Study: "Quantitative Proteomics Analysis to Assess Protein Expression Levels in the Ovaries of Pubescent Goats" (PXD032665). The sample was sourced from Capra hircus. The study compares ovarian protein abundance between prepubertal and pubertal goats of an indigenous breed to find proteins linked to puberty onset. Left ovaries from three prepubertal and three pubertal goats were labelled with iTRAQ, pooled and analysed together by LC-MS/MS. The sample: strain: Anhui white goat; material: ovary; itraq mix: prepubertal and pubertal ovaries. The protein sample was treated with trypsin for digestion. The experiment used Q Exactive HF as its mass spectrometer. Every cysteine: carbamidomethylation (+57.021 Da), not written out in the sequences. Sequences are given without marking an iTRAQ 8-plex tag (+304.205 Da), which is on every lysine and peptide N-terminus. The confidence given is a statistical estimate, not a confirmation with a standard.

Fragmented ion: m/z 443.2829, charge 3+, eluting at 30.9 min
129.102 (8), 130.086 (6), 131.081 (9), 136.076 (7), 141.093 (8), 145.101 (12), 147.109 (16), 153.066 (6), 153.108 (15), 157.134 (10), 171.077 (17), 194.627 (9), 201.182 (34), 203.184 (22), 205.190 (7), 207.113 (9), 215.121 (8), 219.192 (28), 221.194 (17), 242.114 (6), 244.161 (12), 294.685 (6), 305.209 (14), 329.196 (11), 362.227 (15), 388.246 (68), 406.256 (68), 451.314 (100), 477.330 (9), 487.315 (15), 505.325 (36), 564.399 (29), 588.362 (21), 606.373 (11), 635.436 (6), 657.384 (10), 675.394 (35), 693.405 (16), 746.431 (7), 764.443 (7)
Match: TVTSALK (prob. 99%)
Molecular formula: C45[13C]14H106N14[15N]2O17; Precursor error: -4.8 ppm; Matched intensity: 50%; Stretches of unproven order: none
Interpreted peaks:
m/z 451.314: y(1)
m/z 564.399: y(2)
m/z 635.436: y(3)
m/z 406.256: b(1)
m/z 505.325: b(2)
m/z 606.373: b(3)
m/z 693.405: b(4)
m/z 764.443: b(5)
m/z 487.315: b(2)-H2O
m/z 588.362: b(3)-H2O
m/z 675.394: b(4)-H2O
m/z 746.431: b(5)-H2O
m/z 477.330: a(2)
m/z 305.209: whole tag